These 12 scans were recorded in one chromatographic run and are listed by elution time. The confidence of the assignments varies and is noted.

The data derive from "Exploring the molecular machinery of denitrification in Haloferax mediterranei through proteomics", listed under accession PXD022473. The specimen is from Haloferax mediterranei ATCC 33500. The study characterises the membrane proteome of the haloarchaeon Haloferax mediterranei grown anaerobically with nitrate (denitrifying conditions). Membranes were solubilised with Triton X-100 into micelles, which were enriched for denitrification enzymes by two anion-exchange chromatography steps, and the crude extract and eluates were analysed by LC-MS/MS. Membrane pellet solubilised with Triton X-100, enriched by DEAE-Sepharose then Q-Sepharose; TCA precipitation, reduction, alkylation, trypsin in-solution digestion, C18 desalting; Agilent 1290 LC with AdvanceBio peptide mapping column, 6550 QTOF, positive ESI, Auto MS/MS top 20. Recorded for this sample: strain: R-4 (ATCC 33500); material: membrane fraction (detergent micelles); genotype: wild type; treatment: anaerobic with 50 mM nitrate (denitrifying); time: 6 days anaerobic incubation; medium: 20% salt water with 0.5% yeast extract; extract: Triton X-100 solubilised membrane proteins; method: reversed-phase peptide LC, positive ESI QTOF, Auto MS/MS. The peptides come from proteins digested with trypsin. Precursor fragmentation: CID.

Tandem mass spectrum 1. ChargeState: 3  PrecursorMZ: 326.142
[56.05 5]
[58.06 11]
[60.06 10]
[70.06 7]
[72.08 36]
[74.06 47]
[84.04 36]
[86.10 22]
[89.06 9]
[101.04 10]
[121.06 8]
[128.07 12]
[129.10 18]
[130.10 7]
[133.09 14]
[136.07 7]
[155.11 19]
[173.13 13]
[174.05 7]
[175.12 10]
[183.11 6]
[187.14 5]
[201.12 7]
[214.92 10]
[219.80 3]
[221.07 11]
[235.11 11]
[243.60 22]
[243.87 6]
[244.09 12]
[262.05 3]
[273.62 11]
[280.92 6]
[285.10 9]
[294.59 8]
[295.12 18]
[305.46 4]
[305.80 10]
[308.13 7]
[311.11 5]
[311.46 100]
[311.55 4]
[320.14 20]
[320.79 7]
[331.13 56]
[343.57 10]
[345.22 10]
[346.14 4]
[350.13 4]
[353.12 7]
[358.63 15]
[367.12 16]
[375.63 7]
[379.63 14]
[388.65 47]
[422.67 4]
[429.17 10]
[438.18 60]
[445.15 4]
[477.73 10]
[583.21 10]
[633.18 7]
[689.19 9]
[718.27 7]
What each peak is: y1+ +R 175.12 | y3+ +IG 345.22 | y5++ +D(+37.95)Y 331.13 | y6++ +D 388.65 | y7++ +V 438.18 | b2+ +TV 201.12 | y7-H2O++ 429.17 | b2-H2O+ 183.11 | a1+ 74.06 | a2+ 173.13 | precursor-H2O+++ 320.14 | imm V 72.08 | imm L/I 86.10
Call: TVDDYIGR with a calcium ion in place of two protons (+37.947 Da) (unlocalised) [probable]
Source protein: Nucleotide pyrophosphatase (HFX_0702, I3R2G5); Protein positions: 236-243; Protein's organism: Haloferax mediterranei

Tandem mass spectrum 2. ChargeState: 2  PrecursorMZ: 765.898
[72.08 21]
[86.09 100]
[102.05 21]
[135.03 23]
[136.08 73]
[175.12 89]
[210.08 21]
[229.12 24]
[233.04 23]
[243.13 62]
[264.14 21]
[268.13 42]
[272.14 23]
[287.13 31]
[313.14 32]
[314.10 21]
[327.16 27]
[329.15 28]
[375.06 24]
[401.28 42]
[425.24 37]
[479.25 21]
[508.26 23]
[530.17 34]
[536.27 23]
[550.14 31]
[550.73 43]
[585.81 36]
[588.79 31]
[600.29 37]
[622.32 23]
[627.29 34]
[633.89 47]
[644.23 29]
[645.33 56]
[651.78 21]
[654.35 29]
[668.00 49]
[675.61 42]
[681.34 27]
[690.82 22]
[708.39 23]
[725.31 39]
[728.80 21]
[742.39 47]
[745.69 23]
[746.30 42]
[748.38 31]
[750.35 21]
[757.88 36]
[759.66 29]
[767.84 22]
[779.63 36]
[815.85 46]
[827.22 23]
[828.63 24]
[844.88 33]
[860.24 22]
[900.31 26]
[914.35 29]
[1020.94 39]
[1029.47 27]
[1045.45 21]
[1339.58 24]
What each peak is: none
Call: no peptide assigned

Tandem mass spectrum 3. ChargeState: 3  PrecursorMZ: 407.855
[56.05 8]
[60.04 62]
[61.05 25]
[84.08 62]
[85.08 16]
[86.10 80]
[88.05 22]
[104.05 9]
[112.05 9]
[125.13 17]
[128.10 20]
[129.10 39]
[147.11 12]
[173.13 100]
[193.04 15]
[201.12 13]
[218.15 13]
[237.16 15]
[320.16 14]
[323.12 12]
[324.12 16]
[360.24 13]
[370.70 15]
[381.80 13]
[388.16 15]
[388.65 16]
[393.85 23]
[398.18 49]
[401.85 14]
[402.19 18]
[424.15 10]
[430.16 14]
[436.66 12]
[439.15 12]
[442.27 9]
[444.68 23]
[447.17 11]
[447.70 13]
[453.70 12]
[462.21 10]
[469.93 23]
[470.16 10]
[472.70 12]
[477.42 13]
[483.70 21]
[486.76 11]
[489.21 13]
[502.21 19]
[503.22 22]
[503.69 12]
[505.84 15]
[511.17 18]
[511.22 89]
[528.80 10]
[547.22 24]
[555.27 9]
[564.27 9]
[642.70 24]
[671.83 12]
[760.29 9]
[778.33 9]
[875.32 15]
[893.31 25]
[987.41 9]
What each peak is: none
Call: not identified

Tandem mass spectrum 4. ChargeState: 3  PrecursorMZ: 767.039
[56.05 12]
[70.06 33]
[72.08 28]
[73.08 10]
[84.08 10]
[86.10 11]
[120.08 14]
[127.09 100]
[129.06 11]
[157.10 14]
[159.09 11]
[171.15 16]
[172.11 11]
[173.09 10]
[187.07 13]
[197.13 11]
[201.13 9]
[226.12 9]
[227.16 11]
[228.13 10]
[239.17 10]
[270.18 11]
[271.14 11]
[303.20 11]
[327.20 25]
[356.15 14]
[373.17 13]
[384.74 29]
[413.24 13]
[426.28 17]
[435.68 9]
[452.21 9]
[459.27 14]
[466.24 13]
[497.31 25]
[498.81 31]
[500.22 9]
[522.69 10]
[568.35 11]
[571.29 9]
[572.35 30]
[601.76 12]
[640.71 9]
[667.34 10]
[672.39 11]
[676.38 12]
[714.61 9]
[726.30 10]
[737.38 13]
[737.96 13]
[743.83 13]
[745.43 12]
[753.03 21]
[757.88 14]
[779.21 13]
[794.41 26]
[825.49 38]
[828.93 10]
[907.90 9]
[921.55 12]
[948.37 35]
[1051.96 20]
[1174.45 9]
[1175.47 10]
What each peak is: y4+ 459.27 | y5+ +L 572.35 | y7++ +PV 384.74 | y8+ +G 825.49 | y8++ 413.24 | y9++ +K(+43.01) 498.81 | y12++ +PEE 676.38 | b2+ +VP 197.13 | b8+ 948.37 | b10+ +PE 1174.45 | int VLN 327.20 | imm P 70.06 | imm V 72.08 | imm L/I 86.10 | imm W 159.09
Call: VPGWDDYDPEEK(+43.01)GPVLNGLR [uncertain]

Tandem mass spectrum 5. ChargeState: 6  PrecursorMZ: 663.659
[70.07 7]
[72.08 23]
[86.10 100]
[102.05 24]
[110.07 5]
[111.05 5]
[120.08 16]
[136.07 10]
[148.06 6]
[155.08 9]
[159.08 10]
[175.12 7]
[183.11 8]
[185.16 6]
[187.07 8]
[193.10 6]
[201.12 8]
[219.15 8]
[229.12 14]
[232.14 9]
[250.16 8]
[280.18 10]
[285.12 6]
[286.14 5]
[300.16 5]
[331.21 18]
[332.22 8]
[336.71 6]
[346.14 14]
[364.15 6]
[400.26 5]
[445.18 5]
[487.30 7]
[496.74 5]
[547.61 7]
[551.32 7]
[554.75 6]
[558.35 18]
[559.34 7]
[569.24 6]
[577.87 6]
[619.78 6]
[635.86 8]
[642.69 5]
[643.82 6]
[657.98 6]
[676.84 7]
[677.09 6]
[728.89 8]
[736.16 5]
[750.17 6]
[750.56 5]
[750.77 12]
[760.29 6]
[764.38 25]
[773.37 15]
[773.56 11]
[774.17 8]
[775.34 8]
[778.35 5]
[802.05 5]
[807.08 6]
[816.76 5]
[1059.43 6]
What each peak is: y1+ +R 175.12 | y4+ +SKP 487.30 | y5+ +A 558.35 | y15+++ 547.61 | y22+++ 807.08 | b2+ +ID 229.12 | b3+ +A 300.16 | b10+ 1059.43 | a2+ 201.12 | int LASK 400.26 | imm P 70.07 | imm V 72.08 | imm L/I 86.10 | imm E 102.05 | imm Y 136.07
Call: IDASDAHEYGIVGEVVAHDQLDSHVDDLTSDLASKPR at M+2 [uncertain]

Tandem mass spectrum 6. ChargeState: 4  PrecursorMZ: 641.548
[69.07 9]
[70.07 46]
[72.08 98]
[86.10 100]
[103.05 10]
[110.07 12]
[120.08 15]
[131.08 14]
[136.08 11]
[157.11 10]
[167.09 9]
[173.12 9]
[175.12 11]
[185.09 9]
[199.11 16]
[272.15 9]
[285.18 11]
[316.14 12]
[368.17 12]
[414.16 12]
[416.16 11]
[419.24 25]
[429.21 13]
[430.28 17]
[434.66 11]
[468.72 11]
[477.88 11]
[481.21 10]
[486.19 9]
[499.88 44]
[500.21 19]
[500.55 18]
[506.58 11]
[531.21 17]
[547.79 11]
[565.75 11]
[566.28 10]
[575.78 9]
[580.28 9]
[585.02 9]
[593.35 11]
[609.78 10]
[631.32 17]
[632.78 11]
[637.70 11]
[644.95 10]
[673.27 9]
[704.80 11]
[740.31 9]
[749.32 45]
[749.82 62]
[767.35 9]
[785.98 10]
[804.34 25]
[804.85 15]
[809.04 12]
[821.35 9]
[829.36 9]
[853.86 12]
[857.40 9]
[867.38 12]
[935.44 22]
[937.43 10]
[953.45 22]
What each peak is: y1+ +R 175.12 | y3+ +PF 419.24 | y5+ +PD 631.32 | y7+ +PE 857.40 | y7++ 429.21 | y13++ 749.32 | b7+ 767.35 | b9+ +SV 953.45 | b15++ 804.34 | y1-H2O+ 157.11 | y13-H2O++ 740.31 | b9-H2O+ 935.44 | b9-NH3++ 468.72 | imm P 70.07 | imm V 72.08 | imm L/I 86.10 | imm H 110.07 | imm F 120.08 | y13++ isotope 749.82
Call: EFHPQGASVIPGSFDVPEPDPFR + a potassium ion in place of a proton (+37.956 Da) (site open) [uncertain]

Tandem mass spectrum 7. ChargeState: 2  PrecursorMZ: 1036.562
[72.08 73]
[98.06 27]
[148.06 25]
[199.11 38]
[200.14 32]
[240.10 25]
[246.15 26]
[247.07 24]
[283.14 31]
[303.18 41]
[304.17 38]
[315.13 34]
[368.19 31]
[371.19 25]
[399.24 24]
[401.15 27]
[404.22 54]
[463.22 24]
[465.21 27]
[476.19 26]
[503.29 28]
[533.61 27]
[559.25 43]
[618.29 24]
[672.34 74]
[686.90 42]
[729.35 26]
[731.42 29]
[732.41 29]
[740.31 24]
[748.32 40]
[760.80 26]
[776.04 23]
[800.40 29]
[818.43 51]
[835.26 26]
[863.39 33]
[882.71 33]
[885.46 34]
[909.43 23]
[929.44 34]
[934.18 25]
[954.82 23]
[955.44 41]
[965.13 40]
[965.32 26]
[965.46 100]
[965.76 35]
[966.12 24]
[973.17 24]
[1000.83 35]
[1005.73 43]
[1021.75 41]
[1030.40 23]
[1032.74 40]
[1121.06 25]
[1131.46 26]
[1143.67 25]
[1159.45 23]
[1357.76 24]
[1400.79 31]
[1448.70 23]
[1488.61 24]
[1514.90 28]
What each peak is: y3+ +GAR 303.18 | y4+ +T 404.22 | y5+ +V 503.29 | y7+ +GK(+43.01) 731.42 | y8+ +S 818.43 | y11+ +IVL 1143.67 | y14+ +GAE 1400.79 | b6+ 559.25 | b7+ +L 672.34 | b8+ +G 729.35 | b9+ +A 800.40 | b10+ +E 929.44 | int LGAE 371.19 | imm V 72.08
Call: IMDAGALGAEIVLSGK(+43.01)VTGAR [probable]
Modifications: carbamylation on K16; Calculated mass: 2071.1096 Da; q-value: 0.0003; Source protein: Small ribosomal subunit protein uS3 (rps3P, I3R7Q3); Protein positions: 120-140; Protein's organism: Haloferax mediterranei

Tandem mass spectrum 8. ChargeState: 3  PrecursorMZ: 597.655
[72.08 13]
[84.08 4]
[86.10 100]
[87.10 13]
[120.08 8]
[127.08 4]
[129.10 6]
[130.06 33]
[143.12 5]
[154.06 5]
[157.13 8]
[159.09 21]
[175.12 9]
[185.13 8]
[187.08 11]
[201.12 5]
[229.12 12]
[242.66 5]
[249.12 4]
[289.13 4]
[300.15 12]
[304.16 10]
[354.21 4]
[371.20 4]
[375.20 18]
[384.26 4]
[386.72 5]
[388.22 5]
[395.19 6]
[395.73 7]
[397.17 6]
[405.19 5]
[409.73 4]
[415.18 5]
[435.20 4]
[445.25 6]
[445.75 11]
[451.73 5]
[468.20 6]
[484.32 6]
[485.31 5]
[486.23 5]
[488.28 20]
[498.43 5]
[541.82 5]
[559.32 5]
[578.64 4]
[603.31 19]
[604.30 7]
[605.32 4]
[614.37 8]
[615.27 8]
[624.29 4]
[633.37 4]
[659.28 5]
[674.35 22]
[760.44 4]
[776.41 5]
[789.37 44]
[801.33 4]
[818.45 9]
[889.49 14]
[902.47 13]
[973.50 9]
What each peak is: y1+ +R 175.12 | y2+ +E 304.16 | y3+ +A 375.20 | y4+ +L 488.28 | y5+ +D 603.31 | y6+ +A 674.35 | y7+ +D 789.37 | y7++ 395.19 | y8+ +L 902.47 | y8++ 451.73 | y9+ +A 973.50 | b3+ +IVK(+43.01) 384.26 | b4+ +T 485.31 | b6+ +FW 818.45 | b6++ 409.73 | b7+ +A 889.49 | b7++ 445.25 | b5-H2O+ 614.37 | int AL 185.13 | int LD-CO 201.12 | int LD 229.12 | int LDAD 415.18 | int WALD 486.23 | imm V 72.08 | imm L/I 86.10 | imm F 120.08 | imm W 159.09
Call: IVK(+43.01)TFWALDADLAER [uncertain]; or (+43.01)-IVKTFWALDADLAER [outside chance]
Localization is not certain.
Source protein: A-type ATP synthase subunit A (atpA, I3R1D1); Protein positions: 412-426; Protein's organism: Haloferax mediterranei

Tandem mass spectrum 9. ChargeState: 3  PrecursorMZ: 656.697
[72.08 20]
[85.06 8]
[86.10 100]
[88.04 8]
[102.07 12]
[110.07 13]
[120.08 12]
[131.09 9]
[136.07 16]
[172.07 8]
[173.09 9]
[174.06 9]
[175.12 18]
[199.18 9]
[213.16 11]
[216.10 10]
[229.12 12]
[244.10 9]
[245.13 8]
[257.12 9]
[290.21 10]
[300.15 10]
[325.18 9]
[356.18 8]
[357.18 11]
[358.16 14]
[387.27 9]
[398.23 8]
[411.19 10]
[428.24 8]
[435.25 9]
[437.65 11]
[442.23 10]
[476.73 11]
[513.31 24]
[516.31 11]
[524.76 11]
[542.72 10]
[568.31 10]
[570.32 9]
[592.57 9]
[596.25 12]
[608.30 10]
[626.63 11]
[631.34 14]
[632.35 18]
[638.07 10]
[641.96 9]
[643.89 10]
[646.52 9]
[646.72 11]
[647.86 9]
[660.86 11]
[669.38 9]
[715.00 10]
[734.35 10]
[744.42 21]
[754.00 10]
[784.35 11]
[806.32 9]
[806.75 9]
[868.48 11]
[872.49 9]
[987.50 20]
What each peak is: y1+ +R 175.12 | y3+ +IV 387.27 | y4+ +E 516.31 | y5+ +D 631.34 | y6+ +I 744.42 | y7+ +Q 872.49 | y8+ +D 987.50 | b2+ +VE 229.12 | b4+ +IK(+43.01) 513.31 | b5+ +G 570.32 | b6+ +V 669.38 | b8+ +QA 868.48 | y7-NH3++ 428.24 | b12-NH3++ 660.86 | int IDE 358.16 | imm V 72.08 | imm L/I 86.10
Call: VEIK(+43.01)GVQALDQIDEIVR [probable]
Modifications: carbamylation on K4; Calculated mass: 1967.0688 Da; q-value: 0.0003; Source protein: Glutamyl-tRNA(Gln) amidotransferase subunit E (gatE, I3R8K8); Protein positions: 240-256; Protein's organism: Haloferax mediterranei

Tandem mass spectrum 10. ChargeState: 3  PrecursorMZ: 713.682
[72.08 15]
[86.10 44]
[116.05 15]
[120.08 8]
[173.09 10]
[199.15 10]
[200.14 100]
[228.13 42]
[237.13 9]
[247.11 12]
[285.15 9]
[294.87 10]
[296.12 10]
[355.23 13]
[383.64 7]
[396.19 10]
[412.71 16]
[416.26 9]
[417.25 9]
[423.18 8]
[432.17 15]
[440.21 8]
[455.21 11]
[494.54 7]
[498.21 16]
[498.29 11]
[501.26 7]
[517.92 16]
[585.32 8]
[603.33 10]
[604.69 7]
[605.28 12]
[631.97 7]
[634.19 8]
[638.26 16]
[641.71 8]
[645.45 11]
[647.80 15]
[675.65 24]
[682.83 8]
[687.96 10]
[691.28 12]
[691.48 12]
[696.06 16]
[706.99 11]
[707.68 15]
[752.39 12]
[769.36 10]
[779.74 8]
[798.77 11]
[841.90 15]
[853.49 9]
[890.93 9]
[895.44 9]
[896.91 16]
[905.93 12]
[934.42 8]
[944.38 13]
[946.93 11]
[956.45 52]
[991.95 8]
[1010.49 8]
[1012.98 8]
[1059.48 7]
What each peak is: none
Call: unknown

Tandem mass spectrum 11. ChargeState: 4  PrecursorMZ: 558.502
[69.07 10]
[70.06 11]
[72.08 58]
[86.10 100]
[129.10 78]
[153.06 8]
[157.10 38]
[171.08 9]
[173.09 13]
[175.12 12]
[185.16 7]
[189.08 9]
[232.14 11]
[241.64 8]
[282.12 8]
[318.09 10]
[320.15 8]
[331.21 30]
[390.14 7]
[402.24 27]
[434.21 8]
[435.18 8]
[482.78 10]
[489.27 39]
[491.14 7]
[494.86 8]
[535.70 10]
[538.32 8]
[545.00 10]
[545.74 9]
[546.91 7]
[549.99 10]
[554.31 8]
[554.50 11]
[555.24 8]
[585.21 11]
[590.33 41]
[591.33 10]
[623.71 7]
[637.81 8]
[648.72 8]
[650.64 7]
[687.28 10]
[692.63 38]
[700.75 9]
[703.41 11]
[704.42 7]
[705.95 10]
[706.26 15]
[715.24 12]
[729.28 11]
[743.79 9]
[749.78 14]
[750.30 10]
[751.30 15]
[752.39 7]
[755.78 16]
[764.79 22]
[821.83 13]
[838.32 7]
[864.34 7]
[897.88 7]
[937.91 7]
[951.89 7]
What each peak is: y1+ +R 175.12 | y2+ +G 232.14 | y3+ +V 331.21 | y4+ +A 402.24 | y5+ +S 489.27 | y6+ +T 590.33 | y7+ +L 703.41 | y18++ 937.91 | b2+ +GV 157.10 | a2+ 129.10 | int DDS 318.09 | imm V 72.08 | imm L/I 86.10
Call: GVAEDDSVADMVDSVLTSAVGR + a calcium ion in place of two protons (+37.947 Da) (site open) [uncertain]

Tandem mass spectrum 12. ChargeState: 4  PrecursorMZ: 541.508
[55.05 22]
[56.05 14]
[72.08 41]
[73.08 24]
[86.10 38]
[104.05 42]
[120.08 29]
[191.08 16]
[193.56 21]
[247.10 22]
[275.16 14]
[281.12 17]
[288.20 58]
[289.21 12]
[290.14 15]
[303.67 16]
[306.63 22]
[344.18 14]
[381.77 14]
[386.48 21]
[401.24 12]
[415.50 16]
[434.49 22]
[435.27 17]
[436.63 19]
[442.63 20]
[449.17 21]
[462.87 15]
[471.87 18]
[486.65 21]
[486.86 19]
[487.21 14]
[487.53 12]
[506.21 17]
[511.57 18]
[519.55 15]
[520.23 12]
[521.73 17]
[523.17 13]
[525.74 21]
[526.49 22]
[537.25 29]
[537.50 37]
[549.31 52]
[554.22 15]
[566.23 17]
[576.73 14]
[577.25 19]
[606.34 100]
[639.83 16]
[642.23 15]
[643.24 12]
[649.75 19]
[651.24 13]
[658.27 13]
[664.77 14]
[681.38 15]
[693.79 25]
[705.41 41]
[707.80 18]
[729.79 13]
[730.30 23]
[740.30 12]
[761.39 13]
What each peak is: none
Call: not identified